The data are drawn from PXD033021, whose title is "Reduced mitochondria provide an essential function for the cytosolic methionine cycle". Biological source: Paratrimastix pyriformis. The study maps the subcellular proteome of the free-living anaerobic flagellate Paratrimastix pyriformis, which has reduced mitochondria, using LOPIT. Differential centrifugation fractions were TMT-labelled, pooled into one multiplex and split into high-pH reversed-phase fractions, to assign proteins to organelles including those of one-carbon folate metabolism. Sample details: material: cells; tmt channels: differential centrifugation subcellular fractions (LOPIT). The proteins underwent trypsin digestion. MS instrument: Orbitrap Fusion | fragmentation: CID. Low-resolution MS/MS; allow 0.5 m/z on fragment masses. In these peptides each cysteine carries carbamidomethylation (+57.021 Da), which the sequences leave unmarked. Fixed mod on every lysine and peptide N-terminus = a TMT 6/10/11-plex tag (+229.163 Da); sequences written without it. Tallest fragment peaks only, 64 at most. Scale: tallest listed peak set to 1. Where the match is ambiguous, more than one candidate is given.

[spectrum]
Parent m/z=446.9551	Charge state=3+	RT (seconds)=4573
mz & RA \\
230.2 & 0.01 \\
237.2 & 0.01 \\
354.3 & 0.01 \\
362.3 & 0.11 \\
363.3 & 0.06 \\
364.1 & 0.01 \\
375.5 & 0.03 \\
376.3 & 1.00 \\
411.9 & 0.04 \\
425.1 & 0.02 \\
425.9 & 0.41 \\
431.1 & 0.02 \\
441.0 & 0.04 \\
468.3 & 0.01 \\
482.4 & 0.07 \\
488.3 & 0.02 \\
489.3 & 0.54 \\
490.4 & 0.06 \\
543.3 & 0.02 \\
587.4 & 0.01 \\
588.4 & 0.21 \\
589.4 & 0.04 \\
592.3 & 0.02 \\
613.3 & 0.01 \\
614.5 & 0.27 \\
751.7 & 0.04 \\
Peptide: EALAHVLK
Reliability: 99%
Mods: only the fixed ones
Molecular formula: C56[13C]8H109N13[15N]2O15
Theoretical neutral mass: 1337.8437 Da
Intensity explained: 83%
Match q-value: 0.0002
Neutral mass: 1337.843 Da
Explained peaks: y1 376.3; y2 489.3; b6^2+ 425.9; b4 614.5; y3 588.4; y2 isotope 490.4; y3 isotope 589.4; precursor-H2O^3+ 441.0; b3 543.3